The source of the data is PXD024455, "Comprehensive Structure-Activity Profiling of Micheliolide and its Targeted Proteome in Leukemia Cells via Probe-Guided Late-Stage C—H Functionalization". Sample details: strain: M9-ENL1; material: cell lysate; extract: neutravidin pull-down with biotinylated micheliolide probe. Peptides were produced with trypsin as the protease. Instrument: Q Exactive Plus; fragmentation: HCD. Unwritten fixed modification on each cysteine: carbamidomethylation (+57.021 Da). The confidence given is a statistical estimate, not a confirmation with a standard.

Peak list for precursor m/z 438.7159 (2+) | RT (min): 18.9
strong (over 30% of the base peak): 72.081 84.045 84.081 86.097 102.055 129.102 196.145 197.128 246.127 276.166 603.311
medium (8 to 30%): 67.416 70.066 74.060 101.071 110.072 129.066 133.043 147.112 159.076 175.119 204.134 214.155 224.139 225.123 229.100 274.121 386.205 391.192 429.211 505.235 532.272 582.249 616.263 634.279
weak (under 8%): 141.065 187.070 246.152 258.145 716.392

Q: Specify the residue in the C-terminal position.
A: Lysine, K.

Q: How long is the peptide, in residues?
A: 7 residues long.

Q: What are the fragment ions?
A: 147.112 -> y1 +K, 532.272 -> y4 +EQQ, 603.311 -> y5 +A, 716.392 -> y6 +L, 274.121 -> b2 +CL, 129.102 -> y1-H2O, 258.145 -> y2-NH3, 386.205 -> y3-NH3, 133.043 -> a1, 246.127 -> a2, 84.045 -> immonium E-H2O, 84.081 -> immonium K-NH3, 86.097 -> immonium L/I, 101.071 -> immonium Q, 102.055 -> immonium E

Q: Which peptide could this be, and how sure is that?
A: {"CLAEQQK": 0.90}

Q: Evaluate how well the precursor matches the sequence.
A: Expected m/z 438.7158; deviation +0.2 ppm.

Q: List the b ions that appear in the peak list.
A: b2.

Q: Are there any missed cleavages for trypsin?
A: It has none.

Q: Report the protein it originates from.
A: Serine/threonine-protein kinase Nek9 (NEK9, Q8TD19), residues 909 to 915.